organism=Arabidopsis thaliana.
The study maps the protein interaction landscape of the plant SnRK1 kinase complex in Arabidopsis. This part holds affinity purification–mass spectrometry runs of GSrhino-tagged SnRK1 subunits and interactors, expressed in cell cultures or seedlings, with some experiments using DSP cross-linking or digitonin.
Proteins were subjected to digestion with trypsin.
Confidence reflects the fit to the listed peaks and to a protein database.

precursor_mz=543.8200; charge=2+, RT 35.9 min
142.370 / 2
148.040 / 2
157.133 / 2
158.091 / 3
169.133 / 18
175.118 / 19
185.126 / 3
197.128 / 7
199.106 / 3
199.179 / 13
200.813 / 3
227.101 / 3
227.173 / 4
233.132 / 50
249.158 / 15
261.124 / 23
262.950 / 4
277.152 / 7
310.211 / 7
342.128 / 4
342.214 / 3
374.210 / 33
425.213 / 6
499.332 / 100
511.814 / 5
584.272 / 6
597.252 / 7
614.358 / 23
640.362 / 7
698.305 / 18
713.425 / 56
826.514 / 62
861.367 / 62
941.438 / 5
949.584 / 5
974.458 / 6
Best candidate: M[+15.9949]LIVDPVKR, probability 99%
Modifications: oxidation on M1
Elemental formula: C48H87N13O13S
Calculated mass: 1085.6267 Da
Precursor mass error: -1.2 ppm
Matched intensity: 68%
Cleavages seen: 5 of 8
What each peak is: 158.091 -> y1-NH3 | 175.118 -> y1 | 197.128 -> b2-CH4SO | 199.179 -> internal LI-CO | 227.173 -> internal LI | 233.132 -> a2 | 261.124 -> b2 | 310.211 -> b3-CH4SO | 374.210 -> b3 | 499.332 -> y4 | 511.814 -> precursor-CH4SO++ | 614.358 -> y5 | 713.425 -> y6 | 826.514 -> y7